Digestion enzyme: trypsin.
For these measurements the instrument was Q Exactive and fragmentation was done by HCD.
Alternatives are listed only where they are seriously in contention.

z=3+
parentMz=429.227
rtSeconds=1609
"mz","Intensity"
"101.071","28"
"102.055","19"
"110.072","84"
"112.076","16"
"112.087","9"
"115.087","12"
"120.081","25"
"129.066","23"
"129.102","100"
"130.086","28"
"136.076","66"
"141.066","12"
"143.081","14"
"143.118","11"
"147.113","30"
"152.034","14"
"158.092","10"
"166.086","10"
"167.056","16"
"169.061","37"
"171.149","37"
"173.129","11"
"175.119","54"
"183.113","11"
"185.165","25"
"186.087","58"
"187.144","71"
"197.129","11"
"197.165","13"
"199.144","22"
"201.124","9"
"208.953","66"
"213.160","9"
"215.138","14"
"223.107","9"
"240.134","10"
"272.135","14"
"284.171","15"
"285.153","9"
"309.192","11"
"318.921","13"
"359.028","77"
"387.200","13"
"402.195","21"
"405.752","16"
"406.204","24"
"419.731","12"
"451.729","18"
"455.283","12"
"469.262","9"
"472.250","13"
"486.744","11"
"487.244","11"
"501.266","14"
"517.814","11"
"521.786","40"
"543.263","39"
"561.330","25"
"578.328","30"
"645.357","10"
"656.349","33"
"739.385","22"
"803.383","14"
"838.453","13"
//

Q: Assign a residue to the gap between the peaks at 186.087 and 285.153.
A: Observed difference: 99.066. Matching residue: valine (V). Residue mass: 99.068.

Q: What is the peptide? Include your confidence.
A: GQVVVM(ox)IHSGSR 0.99

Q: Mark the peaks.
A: [(110.072, "immonium H"), (186.087, "b(2)"), (175.119, "y(1)"), (543.263, "y(5)"), (169.061, "b(2)-NH3"), (656.349, "y(6)"), (101.071, "immonium Q"), (406.204, "y(4)"), (739.385, "y(7)-CH4SO"), (402.195, "y(7)²⁺"), (451.729, "y(8)²⁺"), (272.135, "y(5)²⁺"), (501.266, "y(9)²⁺"), (803.383, "y(7)"), (838.453, "y(8)-CH4SO"), (419.731, "y(8)-CH4SO²⁺"), (158.092, "a(2)"), (285.153, "b(3)"), (112.087, "immonium R-NH3"), (469.262, "y(9)-CH4SO²⁺")]